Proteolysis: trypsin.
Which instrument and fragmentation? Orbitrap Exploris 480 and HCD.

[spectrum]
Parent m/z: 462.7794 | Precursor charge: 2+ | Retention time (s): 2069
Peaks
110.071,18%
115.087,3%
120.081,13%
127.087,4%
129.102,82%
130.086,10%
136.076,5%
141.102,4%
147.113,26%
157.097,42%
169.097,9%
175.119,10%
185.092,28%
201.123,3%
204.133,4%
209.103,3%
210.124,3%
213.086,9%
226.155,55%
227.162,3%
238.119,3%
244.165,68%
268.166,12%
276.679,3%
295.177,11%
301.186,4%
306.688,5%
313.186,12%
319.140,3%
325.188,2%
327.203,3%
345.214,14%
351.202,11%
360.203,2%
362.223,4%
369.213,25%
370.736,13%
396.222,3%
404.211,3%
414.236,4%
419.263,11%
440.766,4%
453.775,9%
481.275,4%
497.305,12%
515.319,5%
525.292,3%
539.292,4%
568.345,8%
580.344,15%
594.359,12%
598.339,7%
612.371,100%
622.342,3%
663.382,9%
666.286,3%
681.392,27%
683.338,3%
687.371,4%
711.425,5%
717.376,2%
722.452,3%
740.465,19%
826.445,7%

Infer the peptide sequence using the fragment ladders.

Charge 2+ and m/z 462.7794 put the neutral mass of the precursor at 923.544 Da.

y series, C-terminal residue first, counted from water plus a proton (19.018):
y1 147.113: +128.095 = K
y2 244.165: +97.052 = P
y3 345.214: +101.049 = T
y5 515.319: +170.105 = a gap (could be A + V, or G + L/I, in either order)
y6 612.371: +97.052 = P
y7 740.465: +128.094 = K
Beyond the last y ion, up to the whole peptide (MH+): 184.09 = a gap (could be P + S, in either order)

b series | from N-terminus | start H+ (1.007):
b2 185.092: +184.085 = a gap (could be P + S, in either order)
b3 313.186: +128.094 = K
b5 481.275: +168.089 = a gap (could be A + P, in either order)
b6 580.344: +99.069 = V
b7 681.392: +101.048 = T
The whole peptide (MH+ - H2O) lies 225.15 above the last b ion, matching a gap (could be K + P, in either order)

Across the two ladders, b 481.275 to the complement of y 515.319: 71.04 = A

Reading, N- to C-terminus: (184.085 Da)KPAVTPK (unresolved stretches are given as masses).

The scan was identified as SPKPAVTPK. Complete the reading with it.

SP weighs 184.085, for the gap of 184.085.
Whole peptide: calculated 923.544 Da, measured 923.544.

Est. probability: 99%
Peak identities: y1 (147.11); y2 (244.17); y3 (345.21); y5 (515.32); y6 (612.37); y6²⁺ (306.69); y7 (740.47); y7²⁺ (370.74); y8²⁺ (419.26); b2 (185.09); b3 (313.19); b5 (481.28); b6 (580.34); b7 (681.39); y1-H2O (129.10); y1-NH3 (130.09); y2-H2O (226.16); y3-H2O (327.20); y5-H2O (497.31); y6-H2O (594.36); y7-H2O (722.45); y7-NH3²⁺ (362.22); b3-H2O (295.18); b7-H2O (663.38); a2 (157.10); prec-H2O²⁺ (453.78); int. PA-CO (141.10); int. PA (169.10); int. VT (201.12); int. PAV (268.17); int. PAVT (369.21)